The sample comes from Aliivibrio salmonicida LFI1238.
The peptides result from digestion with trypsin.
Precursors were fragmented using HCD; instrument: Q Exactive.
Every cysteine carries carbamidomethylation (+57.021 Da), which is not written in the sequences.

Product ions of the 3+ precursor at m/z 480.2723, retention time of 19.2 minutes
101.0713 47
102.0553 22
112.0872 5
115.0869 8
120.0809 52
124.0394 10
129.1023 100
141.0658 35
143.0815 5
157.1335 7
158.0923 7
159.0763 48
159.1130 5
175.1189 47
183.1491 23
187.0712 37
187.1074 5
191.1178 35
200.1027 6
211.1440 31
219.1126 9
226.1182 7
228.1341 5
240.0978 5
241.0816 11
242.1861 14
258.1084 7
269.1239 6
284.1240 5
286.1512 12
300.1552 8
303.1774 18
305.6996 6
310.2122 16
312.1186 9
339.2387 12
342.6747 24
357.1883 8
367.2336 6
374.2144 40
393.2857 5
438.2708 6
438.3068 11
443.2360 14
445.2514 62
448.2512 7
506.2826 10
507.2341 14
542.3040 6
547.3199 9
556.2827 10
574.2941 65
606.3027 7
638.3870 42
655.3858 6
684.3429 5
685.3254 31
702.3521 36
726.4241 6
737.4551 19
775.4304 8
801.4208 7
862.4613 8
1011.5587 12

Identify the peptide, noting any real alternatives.
GELKPLVQEAAQR
Certainty: confident, 99%
Runners-up: none

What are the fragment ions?
101.07	immonium Q
102.06	immonium E
112.09	immonium R-NH3
115.09	internal AA-CO
143.08	internal AA
158.09	y1-NH3+
159.08	a2+
175.12	y1+
183.15	internal PL-CO
187.07	b2+
200.10	internal AQ
211.14	internal PL
228.13	internal VQ
240.10	internal QE-H2O
242.19	internal LK
258.11	internal QE
286.15	y2-NH3+
300.16	b3+
303.18	y2+
310.21	internal PLV
339.24	internal LKP
342.67	y6-H2O++
357.19	y3-NH3+
374.21	y3+
438.27	internal PLVQ
438.31	internal KPLV
445.25	y4+
506.28	y9++
556.28	y5-H2O+
574.29	y5+
638.39	b6+
684.34	y6-H2O+
685.33	y6-NH3+
702.35	y6+
737.46	b7+
801.42	y7+
1011.56	y9+

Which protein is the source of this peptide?
Glutaredoxin (VSAL_I1859, B6ENQ0), residues 93 to 105.

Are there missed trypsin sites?
Zero missed sites.

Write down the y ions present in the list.
y1, y2, y3, y4, y5, y6, y7 and y9.

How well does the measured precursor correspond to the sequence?
The calculated m/z equals 480.2719; accordingly, the error equals +0.8 ppm.